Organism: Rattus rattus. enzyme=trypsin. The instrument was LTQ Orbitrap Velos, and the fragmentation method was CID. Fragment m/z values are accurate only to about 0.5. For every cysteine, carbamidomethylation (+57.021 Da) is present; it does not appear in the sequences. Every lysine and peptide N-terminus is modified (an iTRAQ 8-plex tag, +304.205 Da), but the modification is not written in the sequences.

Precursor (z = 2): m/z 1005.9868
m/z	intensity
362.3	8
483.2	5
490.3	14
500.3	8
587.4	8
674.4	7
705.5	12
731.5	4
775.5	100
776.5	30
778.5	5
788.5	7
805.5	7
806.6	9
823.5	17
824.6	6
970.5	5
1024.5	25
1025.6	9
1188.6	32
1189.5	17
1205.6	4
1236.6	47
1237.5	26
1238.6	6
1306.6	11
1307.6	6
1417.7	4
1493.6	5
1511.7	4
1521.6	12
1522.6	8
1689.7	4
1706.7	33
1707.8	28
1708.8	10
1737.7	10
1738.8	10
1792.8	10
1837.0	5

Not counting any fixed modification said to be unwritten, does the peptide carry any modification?
Yes, this peptide has dioxidation on W6.

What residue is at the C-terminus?
The residue is arginine (R).

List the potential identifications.
GQSQTW(+31.99)PDTSSPEVR
Chance of being right: 90%

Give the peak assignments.
362.3 is b1 | 483.2 is y4-NH3 | 490.3 is b2 | 500.3 is y4 | 587.4 is y5 | 674.4 is y6 | 705.5 is b4 | 775.5 is y7 | 776.5 is y7 isotope | 778.5 is a5 | 788.5 is b5-H2O | 806.6 is b5 | 970.5 is y9-NH3 | 1024.5 is b6 | 1025.6 is b6 isotope | 1188.6 is y10-NH3 | 1189.5 is y10-NH3 isotope | 1205.6 is y10 | 1236.6 is b8 | 1237.5 is b8 isotope | 1306.6 is y11 | 1307.6 is y11 isotope | 1417.7 is y12-NH3 | 1493.6 is b11-H2O | 1511.7 is b11 | 1521.6 is y13 | 1522.6 is y13 isotope | 1737.7 is b13 | 1738.8 is b13 isotope | 1837.0 is b14

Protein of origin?
Serine/arginine repetitive matrix 2 (Srrm2, A0A8I6A2Y2, Rattus norvegicus), residues 1030 to 1044.

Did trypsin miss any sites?
It has none.